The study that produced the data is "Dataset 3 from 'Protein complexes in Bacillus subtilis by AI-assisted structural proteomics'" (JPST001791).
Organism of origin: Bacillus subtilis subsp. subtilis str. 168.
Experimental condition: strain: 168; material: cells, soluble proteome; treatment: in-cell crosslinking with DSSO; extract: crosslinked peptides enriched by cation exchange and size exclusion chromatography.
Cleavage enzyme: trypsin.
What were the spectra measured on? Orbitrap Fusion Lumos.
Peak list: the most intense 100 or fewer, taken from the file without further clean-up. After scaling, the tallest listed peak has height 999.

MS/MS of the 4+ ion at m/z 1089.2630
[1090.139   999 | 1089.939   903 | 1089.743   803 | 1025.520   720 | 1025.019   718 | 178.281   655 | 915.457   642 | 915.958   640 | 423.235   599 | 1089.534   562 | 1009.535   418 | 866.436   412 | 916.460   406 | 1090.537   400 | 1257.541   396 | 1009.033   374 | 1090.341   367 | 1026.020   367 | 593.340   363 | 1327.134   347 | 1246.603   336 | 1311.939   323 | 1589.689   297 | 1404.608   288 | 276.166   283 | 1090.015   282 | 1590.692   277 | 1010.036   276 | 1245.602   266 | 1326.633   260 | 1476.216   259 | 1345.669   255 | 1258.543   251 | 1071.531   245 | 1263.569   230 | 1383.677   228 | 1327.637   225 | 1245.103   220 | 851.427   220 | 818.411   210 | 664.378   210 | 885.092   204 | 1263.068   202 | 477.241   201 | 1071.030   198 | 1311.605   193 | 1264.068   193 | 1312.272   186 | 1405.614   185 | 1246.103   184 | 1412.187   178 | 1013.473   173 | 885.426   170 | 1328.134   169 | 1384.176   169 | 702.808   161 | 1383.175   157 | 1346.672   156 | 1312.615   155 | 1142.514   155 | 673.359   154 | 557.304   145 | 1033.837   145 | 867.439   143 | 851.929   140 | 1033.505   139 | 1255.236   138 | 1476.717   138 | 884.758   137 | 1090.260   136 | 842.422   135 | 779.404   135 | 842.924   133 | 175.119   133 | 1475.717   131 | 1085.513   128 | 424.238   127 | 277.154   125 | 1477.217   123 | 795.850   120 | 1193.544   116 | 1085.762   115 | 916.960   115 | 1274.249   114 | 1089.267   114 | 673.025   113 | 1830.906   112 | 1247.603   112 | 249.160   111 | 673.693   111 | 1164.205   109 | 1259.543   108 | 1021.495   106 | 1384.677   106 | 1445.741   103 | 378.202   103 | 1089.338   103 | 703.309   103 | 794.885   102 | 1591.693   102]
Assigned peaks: 175.12 (y1) | 249.16 (a2) | 276.17 (y2) | 277.15 (b2) | 378.20 (b3) | 423.24 (y3) | 424.24 (y3 M+1) | 593.34 (y5) | 664.38 (y6) | 702.81 (y12++) | 703.31 (y12++ M+1) | 779.40 (y7) | 794.89 (b14++) | 842.42 (b15-H2O++) | 842.92 (b15-H2O++ M+1) | 851.43 (b15++) | 851.93 (b15++ M+1) | 866.44 (y8) | 867.44 (y8 M+1) | 884.76 (b23+++) | 885.09 (b23+++ M+1) | 885.43 (b23+++ M+2) | 915.46 (b16++) | 915.96 (b16++ M+1) | 916.46 (b16++ M+2) | 916.96 (b16++ M+3) | 1013.47 (y9) | 1021.50 (b18++) | 1071.03 (b19++) | 1071.53 (b19++ M+1) | 1089.27 (parent++++) | 1142.51 (y10) | 1193.54 (y11-CH4SO) | 1245.10 (b22++) | 1245.60 (b22++ M+1) | 1246.10 (b22++ M+2) | 1246.60 (b22++ M+3) | 1257.54 (y11) | 1258.54 (y11 M+1) | 1259.54 (y11 M+2) | 1263.07 (y22++) | 1263.57 (y22++ M+1) | 1264.07 (y22++ M+2) | 1326.63 (b23++) | 1327.13 (b23++ M+1) | 1327.64 (b23++ M+2) | 1328.13 (b23++ M+3) | 1383.18 (b24++) | 1383.68 (b24++ M+1) | 1384.18 (b24++ M+2) | 1384.68 (b24++ M+3) | 1404.61 (y12) | 1405.61 (y12 M+1) | 1475.72 (b26++) | 1476.22 (b26++ M+1) | 1476.72 (b26++ M+2) | 1477.22 (b26++ M+3) | 1589.69 (y14) | 1590.69 (y14 M+1) | 1591.69 (y14 M+2)
Proposed peptide: YLTAPEHKEDVAFSIQPDVSFNYLGQFDEM[+15.9949]SDAGLFTR (99%)
PTMs: oxidation on M30 | Calculated mass: 4353.0212 Da | Mass error: +0.4 ppm | Matched intensity: 52% | Protein: Surfactin synthase subunit 1 (srfAA, P27206) | Organism: Bacillus subtilis | Measured neutral mass: 4353.023 Da | Residues the ladder does not order: Y1-L2, A4-S14, P17-D18, S20-N22, G25-Q26, G34-L35